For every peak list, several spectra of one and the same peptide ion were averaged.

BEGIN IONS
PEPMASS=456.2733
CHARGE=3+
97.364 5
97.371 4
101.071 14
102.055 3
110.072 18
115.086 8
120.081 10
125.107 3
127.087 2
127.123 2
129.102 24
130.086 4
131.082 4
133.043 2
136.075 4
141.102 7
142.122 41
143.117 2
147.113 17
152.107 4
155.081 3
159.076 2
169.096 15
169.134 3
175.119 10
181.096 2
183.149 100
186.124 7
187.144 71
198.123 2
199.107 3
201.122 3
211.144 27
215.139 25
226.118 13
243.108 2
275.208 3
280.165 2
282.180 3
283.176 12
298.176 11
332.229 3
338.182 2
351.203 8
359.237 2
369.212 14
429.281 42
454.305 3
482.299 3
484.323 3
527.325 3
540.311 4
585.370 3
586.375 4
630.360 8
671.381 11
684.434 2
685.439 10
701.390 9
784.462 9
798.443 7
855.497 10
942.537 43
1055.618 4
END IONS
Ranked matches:
* ITPISALNQPGKK (confidence 99%)
Modifications: none; Bond coverage: 10 of 12; Protein match: Succinate dehydrogenase iron-sulfur subunit (sdhB, P07014); Protein positions: 76-88; Species: Escherichia coli
Peak annotations: 101.071 [Imm-Q] | 129.102 [y1-18] | 130.086 [y1-17] | 147.113 [y1] | 187.144 [a2] | 215.139 [b2] | 275.208 [y2] | 280.165 [int(PIS-18)] | 283.176 [int(PGK)] | 298.176 [int(PIS)] | 332.229 [y3] | 369.212 [int(PISA)] | 429.281 [y4] | 482.299 [int(PISAL)] | 540.311 [y5-17] | 671.381 [y6] | 784.462 [y7] | 855.497 [y8] | 942.537 [y9] | 1055.618 [y10]

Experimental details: In terms of species, the sample is from Escherichia coli. Peptide fragmentation: HCD.